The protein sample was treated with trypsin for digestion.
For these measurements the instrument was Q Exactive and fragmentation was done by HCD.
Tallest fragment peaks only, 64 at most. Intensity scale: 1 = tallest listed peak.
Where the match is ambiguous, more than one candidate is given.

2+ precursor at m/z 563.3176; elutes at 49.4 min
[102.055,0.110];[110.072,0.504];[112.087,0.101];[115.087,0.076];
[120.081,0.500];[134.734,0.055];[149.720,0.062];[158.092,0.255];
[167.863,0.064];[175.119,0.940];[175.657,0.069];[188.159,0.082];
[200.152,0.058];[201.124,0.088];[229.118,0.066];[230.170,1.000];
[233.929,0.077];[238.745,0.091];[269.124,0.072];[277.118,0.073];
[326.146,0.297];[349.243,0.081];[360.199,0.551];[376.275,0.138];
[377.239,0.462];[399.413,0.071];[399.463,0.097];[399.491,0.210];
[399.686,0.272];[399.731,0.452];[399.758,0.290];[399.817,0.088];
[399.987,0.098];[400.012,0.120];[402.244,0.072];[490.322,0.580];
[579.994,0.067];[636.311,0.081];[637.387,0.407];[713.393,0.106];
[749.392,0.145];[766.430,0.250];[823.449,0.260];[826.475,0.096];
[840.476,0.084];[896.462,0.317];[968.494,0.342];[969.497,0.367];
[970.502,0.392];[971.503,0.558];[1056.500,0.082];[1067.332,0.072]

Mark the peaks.
* 175.119 = y1 +R
* 360.199 = y3 +GQ
* 636.311 = y5 +FE
* 749.392 = y6 +L
* 377.239 = b1 +(tmt)-F
* 490.322 = b2 +L
* 637.387 = b3 +F
* 766.430 = b4 +E
* 823.449 = b5 +G
* 158.092 = y1-NH3
* 349.243 = a1
* 102.055 = E immonium
* 112.087 = R-NH3 immonium
* 120.081 = F immonium
* 230.170 = whole tag

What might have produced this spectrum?
(tmt)-FLFEGQR
How sure: 99%